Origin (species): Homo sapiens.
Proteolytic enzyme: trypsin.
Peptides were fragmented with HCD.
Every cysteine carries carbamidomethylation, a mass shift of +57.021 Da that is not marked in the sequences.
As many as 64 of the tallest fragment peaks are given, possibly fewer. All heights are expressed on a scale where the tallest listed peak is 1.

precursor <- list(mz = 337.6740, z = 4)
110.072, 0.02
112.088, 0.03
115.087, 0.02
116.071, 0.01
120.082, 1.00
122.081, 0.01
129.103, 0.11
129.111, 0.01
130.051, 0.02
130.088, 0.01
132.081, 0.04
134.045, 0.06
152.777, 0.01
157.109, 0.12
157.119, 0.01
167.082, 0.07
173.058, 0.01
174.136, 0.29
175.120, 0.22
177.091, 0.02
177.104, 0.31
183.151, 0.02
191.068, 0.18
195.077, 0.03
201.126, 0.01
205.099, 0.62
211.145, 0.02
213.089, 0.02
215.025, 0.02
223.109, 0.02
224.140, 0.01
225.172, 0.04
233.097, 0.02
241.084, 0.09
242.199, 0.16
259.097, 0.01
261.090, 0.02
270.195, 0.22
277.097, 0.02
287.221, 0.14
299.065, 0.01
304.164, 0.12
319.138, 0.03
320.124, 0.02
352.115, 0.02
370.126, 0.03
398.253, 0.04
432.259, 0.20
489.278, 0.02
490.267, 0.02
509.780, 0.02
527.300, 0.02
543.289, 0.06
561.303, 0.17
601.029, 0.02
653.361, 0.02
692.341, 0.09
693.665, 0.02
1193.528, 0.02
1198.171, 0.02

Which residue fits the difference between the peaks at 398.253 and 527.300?
gap=129.047; residue=glutamate (E); residue mass=129.043

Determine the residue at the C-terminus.
Residue: arginine (R).

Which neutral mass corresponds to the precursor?
The neutral mass is 1346.667 Da, from (m/z − 1.00728) × 4.

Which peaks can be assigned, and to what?
112.09: imm R-NH3 | 157.11: y1-H2O | 175.12: y1 | 242.20: a2 | 270.20: b2 | 304.16: y2 | 398.25: b3 | 432.26: y3 | 527.30: b4 | 543.29: y4-H2O | 561.30: y4 | 692.34: y5

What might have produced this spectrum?
RIQEEMEKER (secure)

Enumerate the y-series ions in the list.
y1, y2, y3, y4 and y5.